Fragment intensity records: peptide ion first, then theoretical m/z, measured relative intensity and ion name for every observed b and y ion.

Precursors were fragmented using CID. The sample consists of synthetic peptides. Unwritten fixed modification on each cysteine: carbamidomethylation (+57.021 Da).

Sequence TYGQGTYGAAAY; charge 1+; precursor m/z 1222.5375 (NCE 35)
450.198; I=23 "b4"
452.214; I=9 "y5"
507.220; I=25 "b5"
608.267; I=26 "b6"
615.277; I=129 "y6"
716.325; I=44 "y7"
771.331; I=161 "b7"
773.346; I=96 "y8"
828.352; I=53 "b8"
899.389; I=398 "b9"
901.405; I=60 "y9"
958.427; I=554 "y10"
970.427; I=534 "b10"
1041.464; I=1000 "b11"
1121.490; I=22 "y11"

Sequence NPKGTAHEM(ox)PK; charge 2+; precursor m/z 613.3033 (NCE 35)
212.103; I=16 "b2"
244.166; I=214 "y2"
285.156; I=23 "b6^2+"
329.155; I=33 "y5^2+"
340.198; I=79 "b3"
391.201; I=79 "y3"
397.219; I=59 "b4"
415.197; I=44 "y7^2+"
418.206; I=28 "b8^2+"
443.708; I=52 "y8^2+"
491.724; I=131 "b9^2+"
498.267; I=179 "b5"
507.755; I=1000 "y9^2+"
520.244; I=167 "y4"
540.251; I=97 "b10^2+"
556.282; I=403 "y10^2+"
569.304; I=252 "b6"
657.302; I=132 "y5"
706.363; I=65 "b7"
728.340; I=79 "y6"
829.387; I=92 "y7"
835.406; I=88 "b8"
886.409; I=426 "y8"
982.441; I=206 "b9"
1014.504; I=48 "y9"
1079.494; I=236 "b10"
1111.556; I=8 "y10"

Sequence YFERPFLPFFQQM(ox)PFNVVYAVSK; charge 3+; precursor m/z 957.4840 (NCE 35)
284.160; I=2 "y5^2+"
311.139; I=6 "b2"
333.213; I=23 "y3"
347.171; I=1 "b5^2+"
383.229; I=7 "y7^2+"
404.250; I=57 "y4"
440.182; I=5 "b3"
440.250; I=5 "y8^2+"
477.248; I=4 "b7^2+"
525.774; I=24 "b8^2+"
562.311; I=80 "y10^2+"
567.314; I=101 "y5"
596.283; I=102 "b4"
599.308; I=25 "b9^2+"
635.829; I=88 "y11^2+"
666.382; I=83 "y6"
672.842; I=27 "b10^2+"
693.336; I=16 "b5"
699.858; I=46 "y12^2+"
736.872; I=100 "b11^2+"
763.887; I=66 "y13^2+"
765.451; I=36 "y7"
800.901; I=278 "b12^2+"
837.421; I=54 "y14^2+"
840.404; I=95 "b6"
874.419; I=1000 "b13^2+"
879.493; I=91 "y8"
953.488; I=4 "b7"
959.482; I=2 "y16^2+"
996.479; I=45 "b15^2+"
1016.024; I=71 "y17^2+"
1026.562; I=40 "y9"
1050.541; I=19 "b8"
1053.501; I=28 "b16^2+"
1103.035; I=93 "b17^2+"
1123.615; I=855 "y10"
1138.085; I=83 "y19^2+"
1152.569; I=136 "b18^2+"
1197.609; I=131 "b9"
1216.135; I=29 "y20^2+"
1234.101; I=114 "b19^2+"
1269.619; I=93 "b20^2+"
1270.650; I=280 "y11"
1280.656; I=9 "y21^2+"
1319.154; I=212 "b21^2+"
1344.678; I=98 "b10"
1362.670; I=23 "b22^2+"
1398.709; I=87 "y12"
1472.736; I=82 "b11"
1526.767; I=29 "y13"
1600.795; I=44 "b12"
1673.836; I=10 "y14"
1747.830; I=34 "b13"
1820.904; I=1 "y15"
1844.883; I=1 "b14"

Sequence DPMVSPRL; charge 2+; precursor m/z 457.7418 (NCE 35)
132.102; I=25 "y1"
213.087; I=62 "b2"
286.182; I=42 "y5^2+"
288.203; I=54 "y2"
344.127; I=241 "b3"
351.702; I=111 "y6^2+"
385.256; I=124 "y3"
392.195; I=1000 "b7^2+"
400.228; I=284 "y7^2+"
443.196; I=357 "b4"
472.288; I=831 "y4"
530.228; I=55 "b5"
571.356; I=297 "y5"
627.281; I=12 "b6"
702.397; I=104 "y6"
783.382; I=218 "b7"
799.449; I=3 "y7"

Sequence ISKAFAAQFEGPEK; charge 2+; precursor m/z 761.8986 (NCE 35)
276.155; I=71 "y2"
329.218; I=103 "b3"
373.208; I=46 "y3"
400.255; I=174 "b4"
409.232; I=22 "b8^2+"
430.230; I=334 "y4"
453.222; I=23 "y8^2+"
547.287; I=246 "b10^2+"
547.324; I=246 "b5"
559.272; I=126 "y5"
562.275; I=38 "y10^2+"
575.798; I=9 "b11^2+"
618.361; I=255 "b6"
624.325; I=93 "b12^2+"
661.841; I=1000 "y12^2+"
688.846; I=171 "b13^2+"
689.398; I=284 "b7"
705.357; I=417 "y13^2+"
706.341; I=397 "y6"
817.457; I=270 "b8"
834.399; I=248 "y7"
905.436; I=530 "y8"
964.525; I=68 "b9"
976.473; I=706 "y9"
1093.568; I=431 "b10"
1123.542; I=835 "y10"
1150.589; I=58 "b11"
1194.579; I=622 "y11"
1247.642; I=44 "b12"
1322.674; I=21 "y12"
1376.684; I=142 "b13"

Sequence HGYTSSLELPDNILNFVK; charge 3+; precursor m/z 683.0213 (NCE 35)
197.128; I=1 "y3^2+"
246.181; I=29 "y2"
254.150; I=5 "y4^2+"
317.135; I=3 "b6^2+"
358.151; I=4 "b3"
373.677; I=44 "b7^2+"
393.250; I=91 "y3"
424.255; I=12 "y7^2+"
438.198; I=198 "b8^2+"
459.199; I=10 "b4"
494.740; I=427 "b9^2+"
507.293; I=189 "y4"
530.295; I=1000 "y9^2+"
543.267; I=23 "b10^2+"
546.231; I=14 "b5"
586.837; I=250 "y10^2+"
600.780; I=2 "b11^2+"
620.377; I=161 "y5"
633.263; I=57 "b6"
651.359; I=46 "y11^2+"
657.802; I=31 "b12^2+"
714.344; I=235 "b13^2+"
733.461; I=42 "y6"
746.347; I=91 "b7"
751.417; I=9 "y13^2+"
770.886; I=219 "b14^2+"
827.907; I=65 "b15^2+"
845.457; I=8 "y15^2+"
847.504; I=47 "y7"
875.389; I=732 "b8"
901.441; I=131 "b16^2+"
950.976; I=351 "b17^2+"
955.499; I=8 "y17^2+"
962.531; I=44 "y8"
988.473; I=520 "b9"
1059.583; I=943 "y9"
1172.667; I=40 "y10"
1200.553; I=12 "b11"
1301.710; I=9 "y11"
1427.680; I=2 "b13"

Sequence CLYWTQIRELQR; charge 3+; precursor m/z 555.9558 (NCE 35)
175.119; I=13 "y1"
273.156; I=7 "y4^2+"
274.122; I=79 "b2"
303.178; I=8 "y2"
351.206; I=17 "y5^2+"
416.262; I=17 "y3"
437.185; I=75 "b3"
471.778; I=37 "y7^2+"
522.301; I=156 "y8^2+"
545.304; I=79 "y4"
561.282; I=7 "b8^2+"
615.341; I=318 "y9^2+"
623.265; I=26 "b4"
682.345; I=41 "b10^2+"
696.873; I=1000 "y10^2+"
701.405; I=13 "y5"
724.312; I=16 "b5"
746.374; I=18 "b11^2+"
753.415; I=36 "y11^2+"
814.489; I=7 "y6"
852.371; I=15 "b6"
942.548; I=2 "y7"
965.455; I=23 "b7"
1121.556; I=1 "b8"
1250.599; I=1 "b9"

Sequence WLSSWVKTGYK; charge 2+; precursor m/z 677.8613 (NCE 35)
300.171; I=179 "b2"
310.176; I=354 "y2"
348.208; I=20 "y6^2+"
367.198; I=48 "y3"
387.203; I=97 "b3"
441.248; I=66 "y7^2+"
444.242; I=7 "b7^2+"
468.245; I=109 "y4"
474.235; I=26 "b4"
484.764; I=23 "y8^2+"
523.277; I=18 "b9^2+"
528.280; I=487 "y9^2+"
584.822; I=159 "y10^2+"
596.340; I=142 "y5"
604.809; I=19 "b10^2+"
660.314; I=632 "b5"
695.409; I=180 "y6"
759.382; I=35 "b6"
881.488; I=178 "y7"
887.477; I=591 "b7"
968.520; I=165 "y8"
988.525; I=14 "b8"
1055.552; I=1000 "y9"
1168.636; I=43 "y10"
1208.610; I=92 "b10"

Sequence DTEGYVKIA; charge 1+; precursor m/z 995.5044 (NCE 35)
331.234; I=46 "y3"
346.124; I=4 "b3"
403.146; I=20 "b4"
430.302; I=32 "y4"
566.209; I=123 "b5"
593.366; I=8 "y5"
650.387; I=51 "y6"
665.278; I=280 "b6"
779.430; I=19 "y7"
793.373; I=80 "b7"
880.477; I=159 "y8"
906.457; I=1000 "b8"